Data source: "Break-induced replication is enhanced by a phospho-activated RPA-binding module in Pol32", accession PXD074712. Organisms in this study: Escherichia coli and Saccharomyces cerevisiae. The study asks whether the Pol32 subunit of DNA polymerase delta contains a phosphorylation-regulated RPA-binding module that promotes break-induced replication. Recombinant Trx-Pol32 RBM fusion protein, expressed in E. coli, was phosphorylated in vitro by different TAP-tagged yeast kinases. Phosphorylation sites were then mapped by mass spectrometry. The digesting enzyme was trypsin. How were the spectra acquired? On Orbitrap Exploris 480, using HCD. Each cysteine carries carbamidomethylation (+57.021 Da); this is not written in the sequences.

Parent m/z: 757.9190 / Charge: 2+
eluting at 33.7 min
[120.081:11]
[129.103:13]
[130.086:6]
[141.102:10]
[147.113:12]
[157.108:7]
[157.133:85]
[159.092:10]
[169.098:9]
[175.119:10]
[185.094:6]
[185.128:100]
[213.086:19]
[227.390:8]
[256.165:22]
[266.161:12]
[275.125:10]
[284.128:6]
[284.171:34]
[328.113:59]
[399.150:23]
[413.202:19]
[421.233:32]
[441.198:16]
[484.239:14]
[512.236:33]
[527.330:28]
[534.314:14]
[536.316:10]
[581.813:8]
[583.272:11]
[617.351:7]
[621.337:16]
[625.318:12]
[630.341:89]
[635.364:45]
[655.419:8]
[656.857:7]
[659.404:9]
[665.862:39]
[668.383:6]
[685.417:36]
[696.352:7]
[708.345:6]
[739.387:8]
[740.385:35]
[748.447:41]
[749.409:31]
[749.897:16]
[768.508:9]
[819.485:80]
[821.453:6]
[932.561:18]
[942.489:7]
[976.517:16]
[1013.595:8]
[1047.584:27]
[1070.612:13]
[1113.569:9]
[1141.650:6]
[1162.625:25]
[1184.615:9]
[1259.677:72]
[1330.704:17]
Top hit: AIAPDDIAITLHHK
Estimated confidence: very high, 99%
PTMs: none | Molecular formula: C68H111N19O20 | Monoisotopic mass: 1513.8253 Da | Precursor error: -1.2 ppm | Explained intensity: 76% | Cleavages seen: 12 of 13 | Protein match: Bifunctional polymyxin resistance protein ArnA (arnA, Q8XDZ3) | Location: 151-164 | Observed mass: 1513.823 Da | Cleavage: one end was not made by the enzyme | Residues whose order the peaks leave open: A1-I2
Peaks accounted for:
- y1-18, 129.103
- y1-17, 130.086
- internal-AP-28, 141.102
- y1, 147.113
- a2, 157.133
- internal-AP, 169.098
- internal-PD-28, 185.094
- b2, 185.128
- internal-PD, 213.086
- b3, 256.165
- y2-18, 266.161
- internal-HH, 275.125
- y2, 284.171
- internal-PDD, 328.113
- internal-APDD, 399.150
- y3, 421.233
- internal-PDDI, 441.198
- internal-PDDIA, 512.236
- y4, 534.314
- y10^2, 581.813
- b6, 583.272
- y5-18, 617.351
- y11-18^2, 621.337
- internal-PDDIAI, 625.318
- y11^2, 630.341
- y5, 635.364
- y12-18^2, 656.857
- y12^2, 665.862
- b7, 696.352
- y6, 748.447
- parent-17^2, 749.409
- y7, 819.485
- y8, 932.561
- y9, 1047.584
- y10, 1162.625
- y11, 1259.677
- y12, 1330.704